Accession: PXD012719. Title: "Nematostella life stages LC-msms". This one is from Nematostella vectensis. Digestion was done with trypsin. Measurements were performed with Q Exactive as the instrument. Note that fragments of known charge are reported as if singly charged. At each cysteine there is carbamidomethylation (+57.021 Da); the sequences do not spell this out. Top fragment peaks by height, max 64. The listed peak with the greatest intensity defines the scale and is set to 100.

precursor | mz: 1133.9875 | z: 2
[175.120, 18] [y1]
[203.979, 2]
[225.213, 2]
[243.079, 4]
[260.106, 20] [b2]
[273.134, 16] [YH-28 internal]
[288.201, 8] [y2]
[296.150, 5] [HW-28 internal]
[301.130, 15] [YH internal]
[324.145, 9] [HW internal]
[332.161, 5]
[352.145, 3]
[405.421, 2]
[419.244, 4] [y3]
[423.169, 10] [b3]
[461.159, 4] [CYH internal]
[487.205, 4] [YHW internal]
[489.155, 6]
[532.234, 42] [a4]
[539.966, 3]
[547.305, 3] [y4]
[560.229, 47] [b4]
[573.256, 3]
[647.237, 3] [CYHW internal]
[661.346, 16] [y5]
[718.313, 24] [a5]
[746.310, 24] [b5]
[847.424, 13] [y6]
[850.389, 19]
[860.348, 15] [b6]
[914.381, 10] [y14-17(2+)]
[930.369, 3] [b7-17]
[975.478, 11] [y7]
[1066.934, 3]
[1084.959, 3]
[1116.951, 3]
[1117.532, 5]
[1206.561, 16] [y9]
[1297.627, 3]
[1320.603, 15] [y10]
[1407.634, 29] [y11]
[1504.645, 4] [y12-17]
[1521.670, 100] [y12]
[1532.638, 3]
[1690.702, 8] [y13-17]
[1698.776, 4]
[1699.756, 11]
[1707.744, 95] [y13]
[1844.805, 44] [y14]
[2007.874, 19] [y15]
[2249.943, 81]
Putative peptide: VCYHWNSNACQWNQMIR (prob. 99%)
Precursor mass error: -0.6 ppm
Bond coverage: 14 of 16
Order not shown by the fragments: V1-C2, A9-C10